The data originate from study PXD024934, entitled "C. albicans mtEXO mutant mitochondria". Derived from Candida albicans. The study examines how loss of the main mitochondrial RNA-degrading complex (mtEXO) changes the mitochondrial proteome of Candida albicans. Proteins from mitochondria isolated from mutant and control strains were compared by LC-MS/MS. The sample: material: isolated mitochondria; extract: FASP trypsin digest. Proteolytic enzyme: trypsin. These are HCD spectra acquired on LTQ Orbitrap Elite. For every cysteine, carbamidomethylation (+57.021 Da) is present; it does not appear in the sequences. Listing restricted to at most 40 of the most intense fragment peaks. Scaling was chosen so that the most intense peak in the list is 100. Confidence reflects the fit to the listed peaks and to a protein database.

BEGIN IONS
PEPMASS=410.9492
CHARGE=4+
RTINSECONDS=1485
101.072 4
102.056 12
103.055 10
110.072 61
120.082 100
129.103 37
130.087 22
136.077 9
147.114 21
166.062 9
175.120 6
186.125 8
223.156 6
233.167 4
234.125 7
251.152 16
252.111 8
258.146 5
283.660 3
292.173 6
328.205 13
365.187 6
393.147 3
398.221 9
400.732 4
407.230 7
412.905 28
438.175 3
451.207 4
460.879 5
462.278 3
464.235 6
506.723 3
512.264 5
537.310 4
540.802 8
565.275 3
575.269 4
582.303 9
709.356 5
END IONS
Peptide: FLHNVEGDHQSTEK, 0.99
Modified residues: none; Calculated mass: 1639.7590 Da; Mass error: +5.3 ppm; Explained intensity: 69%; Cleavages seen: 6 of 13; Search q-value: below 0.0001; Source protein: PhoD-like phosphatase domain-containing protein (CAALFM_C504950CA, A0A1D8PP33); Order not fixed by the main ion series: F1-L2, V5-E6, G7-Q10, S11-E13
Fragment assignments: 147.114 (y1), 464.235 (y4), 451.207 (y8(2+)), 460.879 (y12(3+)), 398.221 (b3), 512.264 (b4), 129.103 (y1-18), 130.087 (y1-17), 258.146 (y2-18), 575.269 (y5-17), 506.723 (y9-18(2+)), 233.167 (a2), 223.156 (int LH-28), 251.152 (int LH), 252.111 (int HN), 438.175 (int GDHQ), 101.072 (immonium Q), 102.056 (immonium E), 110.072 (immonium H), 120.082 (immonium F)